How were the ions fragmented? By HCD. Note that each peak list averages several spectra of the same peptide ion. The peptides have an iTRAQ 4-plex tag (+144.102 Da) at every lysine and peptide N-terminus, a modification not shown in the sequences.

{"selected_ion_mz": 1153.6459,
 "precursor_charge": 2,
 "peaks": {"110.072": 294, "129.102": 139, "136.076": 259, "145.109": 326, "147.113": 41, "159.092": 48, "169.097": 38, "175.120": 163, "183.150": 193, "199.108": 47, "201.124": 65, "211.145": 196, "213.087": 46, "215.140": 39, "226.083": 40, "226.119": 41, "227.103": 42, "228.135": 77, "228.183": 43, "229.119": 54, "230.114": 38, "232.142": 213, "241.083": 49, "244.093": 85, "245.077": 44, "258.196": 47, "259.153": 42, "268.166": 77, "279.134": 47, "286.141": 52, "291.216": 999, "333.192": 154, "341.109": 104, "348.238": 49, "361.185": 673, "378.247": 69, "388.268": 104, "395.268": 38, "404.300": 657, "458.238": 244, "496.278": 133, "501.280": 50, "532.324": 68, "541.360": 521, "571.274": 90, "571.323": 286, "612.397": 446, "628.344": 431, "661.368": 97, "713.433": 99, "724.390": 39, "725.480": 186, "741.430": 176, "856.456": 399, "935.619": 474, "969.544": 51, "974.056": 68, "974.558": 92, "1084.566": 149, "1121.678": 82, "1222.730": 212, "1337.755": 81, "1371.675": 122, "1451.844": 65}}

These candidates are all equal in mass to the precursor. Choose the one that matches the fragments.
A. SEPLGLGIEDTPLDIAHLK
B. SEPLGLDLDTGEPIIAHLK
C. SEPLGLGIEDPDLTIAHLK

B, peptide SEPLGLDLDTGEPIIAHLK. Per candidate, the matched b and y ions number 11 for A, 19 for B and 11 for C.

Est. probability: 99%
Interpreted peaks:
mz,ion
110.07,immonium H
145.11,whole tag
183.15,PL-CO internal
199.11,EP-CO internal
201.12,LD-CO internal
211.15,PL internal
227.10,EP internal
229.12,LD internal
232.14,b1
268.17,PLG internal
286.14,GLD internal
291.22,y1
333.19,a2
361.19,b2
395.27,PIIA internal
404.30,y2
458.24,b3
496.28,PLGLD internal
532.32,PIIAH internal
541.36,y3
571.32,b4
612.40,y4
628.34,b5
713.43,a6
725.48,y5
741.43,b6
856.46,b7
935.62,y7
969.54,b8
1084.57,b9
1121.68,y9
1222.73,y10
1337.76,y11
1371.68,b12